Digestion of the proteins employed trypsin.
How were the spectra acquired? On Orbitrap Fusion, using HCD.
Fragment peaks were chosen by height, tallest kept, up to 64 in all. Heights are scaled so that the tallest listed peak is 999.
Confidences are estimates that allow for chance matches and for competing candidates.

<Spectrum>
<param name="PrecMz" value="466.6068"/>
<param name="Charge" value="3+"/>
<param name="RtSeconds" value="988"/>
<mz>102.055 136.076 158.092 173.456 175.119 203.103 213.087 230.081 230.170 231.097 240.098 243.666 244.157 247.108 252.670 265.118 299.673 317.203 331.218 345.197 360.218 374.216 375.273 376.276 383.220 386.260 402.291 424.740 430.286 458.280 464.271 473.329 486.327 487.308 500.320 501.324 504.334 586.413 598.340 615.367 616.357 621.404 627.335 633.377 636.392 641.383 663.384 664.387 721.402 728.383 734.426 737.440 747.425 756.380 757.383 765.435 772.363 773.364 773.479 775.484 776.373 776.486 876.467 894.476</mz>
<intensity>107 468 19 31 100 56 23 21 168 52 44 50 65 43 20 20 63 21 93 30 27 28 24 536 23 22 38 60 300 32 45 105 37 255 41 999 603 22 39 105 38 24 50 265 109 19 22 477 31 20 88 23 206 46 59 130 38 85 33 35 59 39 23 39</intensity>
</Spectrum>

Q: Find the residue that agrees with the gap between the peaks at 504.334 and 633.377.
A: Difference 129.043, in line with glutamate (E) (residue mass 129.043).

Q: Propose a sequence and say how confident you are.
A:
- [TMT6plex]-TVAYTEQK[TMT6plex] (high)

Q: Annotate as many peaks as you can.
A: 102.055 -> imm(E); 136.076 -> imm(Y); 203.103 -> TE-CO internal; 213.087 -> TE-H2O internal; 230.170 -> intact tag; 231.097 -> TE internal; 244.157 -> y2-NH3++; 247.108 -> YT-H2O internal; 252.670 -> y2++; 265.118 -> YT internal; 331.218 -> b1; 376.276 -> y1; 402.291 -> a2; 430.286 -> b2; 473.329 -> a3; 486.327 -> y2-H2O; 487.308 -> y2-NH3; 501.324 -> b3; 504.334 -> y2; 615.367 -> y3-H2O; 616.357 -> y3-NH3; 633.377 -> y3; 636.392 -> a4; 664.387 -> b4; 734.426 -> y4; 737.440 -> a5; 747.425 -> b5-H2O; 765.435 -> b5; 876.467 -> b6-H2O; 894.476 -> b6

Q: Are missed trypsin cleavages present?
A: Missed cleavages: none.